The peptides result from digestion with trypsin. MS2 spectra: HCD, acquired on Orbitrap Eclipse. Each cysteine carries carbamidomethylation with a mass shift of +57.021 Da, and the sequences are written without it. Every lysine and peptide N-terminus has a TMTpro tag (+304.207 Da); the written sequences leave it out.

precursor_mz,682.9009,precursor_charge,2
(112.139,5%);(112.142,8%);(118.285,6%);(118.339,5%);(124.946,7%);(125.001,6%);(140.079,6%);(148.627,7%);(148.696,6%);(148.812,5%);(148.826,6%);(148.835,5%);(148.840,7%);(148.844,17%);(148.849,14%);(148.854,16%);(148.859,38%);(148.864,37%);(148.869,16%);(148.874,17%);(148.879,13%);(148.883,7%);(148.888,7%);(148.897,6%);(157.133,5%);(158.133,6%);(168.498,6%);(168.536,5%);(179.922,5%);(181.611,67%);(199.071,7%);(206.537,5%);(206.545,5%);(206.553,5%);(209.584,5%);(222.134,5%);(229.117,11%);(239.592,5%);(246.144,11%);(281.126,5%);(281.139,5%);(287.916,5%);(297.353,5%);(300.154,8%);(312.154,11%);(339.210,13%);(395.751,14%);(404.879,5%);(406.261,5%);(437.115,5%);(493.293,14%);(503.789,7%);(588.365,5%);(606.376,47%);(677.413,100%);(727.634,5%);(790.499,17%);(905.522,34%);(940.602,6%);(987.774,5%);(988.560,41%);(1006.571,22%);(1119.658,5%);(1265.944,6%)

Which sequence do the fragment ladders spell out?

Converting the precursor at m/z 682.9009 (2+) to neutral mass gives 1363.787 Da.

The b series goes from the N-terminus, and its starting value is a proton (1.007):
b1 406.261: +405.254 = T with the terminal +304.21
b2 493.293: +87.032 = S
b3 606.376: +113.083 = L/I
b4 677.413: +71.037 = A
b5 790.499: +113.086 = L/I
b6 905.522: +115.023 = D
b7 1006.571: +101.049 = T
b8 1119.658: +113.087 = L/I
Remaining mass between the last b ion and MH+ - H2O: 227.13 = tentatively A + R, or L/I + N, or Q + V, order unknown

Sequence with mass gaps: TSLALDTL[227.13 Da]. Read L as L or I.

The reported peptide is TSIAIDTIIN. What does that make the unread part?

227.13 Da is IN, whose residues add up to 227.127.
Total: 1363.788 Da calculated, 1363.787 Da from the precursor.

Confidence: 99%
Assigned peaks: 229.117 is y2-NH3, 246.144 is y2, 300.154 is int AID, 406.261 is b1, 493.293 is b2, 588.365 is b3-H2O, 606.376 is b3, 677.413 is b4, 790.499 is b5, 905.522 is b6, 988.560 is b7-H2O, 1006.571 is b7, 1119.658 is b8